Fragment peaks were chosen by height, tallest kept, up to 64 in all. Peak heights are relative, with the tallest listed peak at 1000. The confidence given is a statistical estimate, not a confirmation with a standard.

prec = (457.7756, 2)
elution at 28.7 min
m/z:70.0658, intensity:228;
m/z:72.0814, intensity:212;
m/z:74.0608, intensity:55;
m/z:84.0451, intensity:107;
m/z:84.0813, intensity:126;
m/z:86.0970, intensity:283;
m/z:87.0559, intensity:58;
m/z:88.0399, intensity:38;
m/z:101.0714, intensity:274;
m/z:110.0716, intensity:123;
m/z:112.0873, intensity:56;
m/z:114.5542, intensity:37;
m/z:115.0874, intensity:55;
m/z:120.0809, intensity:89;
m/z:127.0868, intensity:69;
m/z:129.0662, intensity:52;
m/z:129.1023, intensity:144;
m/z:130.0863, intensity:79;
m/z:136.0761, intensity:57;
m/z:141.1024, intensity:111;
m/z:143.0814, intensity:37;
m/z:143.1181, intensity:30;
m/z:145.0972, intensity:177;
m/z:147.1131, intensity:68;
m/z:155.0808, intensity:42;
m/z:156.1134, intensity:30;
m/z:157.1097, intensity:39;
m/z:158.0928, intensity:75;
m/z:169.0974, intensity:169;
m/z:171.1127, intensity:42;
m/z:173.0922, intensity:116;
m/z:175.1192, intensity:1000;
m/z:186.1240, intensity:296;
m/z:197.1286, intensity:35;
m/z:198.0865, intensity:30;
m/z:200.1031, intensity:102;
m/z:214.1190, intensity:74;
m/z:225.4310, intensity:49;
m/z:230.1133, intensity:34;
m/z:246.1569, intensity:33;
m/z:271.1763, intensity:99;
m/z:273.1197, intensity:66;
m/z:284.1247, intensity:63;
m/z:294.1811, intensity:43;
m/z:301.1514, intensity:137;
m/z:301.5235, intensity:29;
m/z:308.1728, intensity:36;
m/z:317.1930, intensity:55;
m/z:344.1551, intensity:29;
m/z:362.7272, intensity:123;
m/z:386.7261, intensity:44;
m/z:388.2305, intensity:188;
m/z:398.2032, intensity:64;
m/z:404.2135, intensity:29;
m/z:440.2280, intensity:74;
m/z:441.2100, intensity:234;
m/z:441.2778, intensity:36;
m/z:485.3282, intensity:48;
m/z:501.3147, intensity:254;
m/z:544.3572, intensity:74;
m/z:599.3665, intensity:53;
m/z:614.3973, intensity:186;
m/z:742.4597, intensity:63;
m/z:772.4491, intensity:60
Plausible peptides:
#1 TAQLIAAAR: 0.99
Modified residues: none
Monoisotopic mass: 913.5345 Da
Backbone bonds with an ion: 7 of 8
Interpreted peaks:
175.1192	y1
86.0970	Imm-L/I
101.0714	Imm-Q
501.3147	y5
388.2305	y4
614.3973	y6
145.0972	a2
301.1514	b3
173.0922	b2
84.0451	Imm-Q-NH3
158.0928	y1-NH3
214.1190	internal AAA
284.1247	b3-NH3
742.4597	y7
112.0873	Imm-R-NH3
317.1930	y3
74.0608	a1
155.0808	b2-H2O
157.1097	y1-H2O
246.1569	y2

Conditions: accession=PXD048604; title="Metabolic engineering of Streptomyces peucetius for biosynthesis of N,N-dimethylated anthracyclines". The sample was sourced from Streptomyces peucetius subsp. caesius. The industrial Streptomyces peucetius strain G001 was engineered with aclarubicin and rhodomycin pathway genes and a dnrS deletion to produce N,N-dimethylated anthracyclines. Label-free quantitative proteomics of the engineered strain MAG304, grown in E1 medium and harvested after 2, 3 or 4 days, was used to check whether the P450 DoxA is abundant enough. The protease here was trypsin. Instrument: Q Exactive HF; fragmentation: HCD.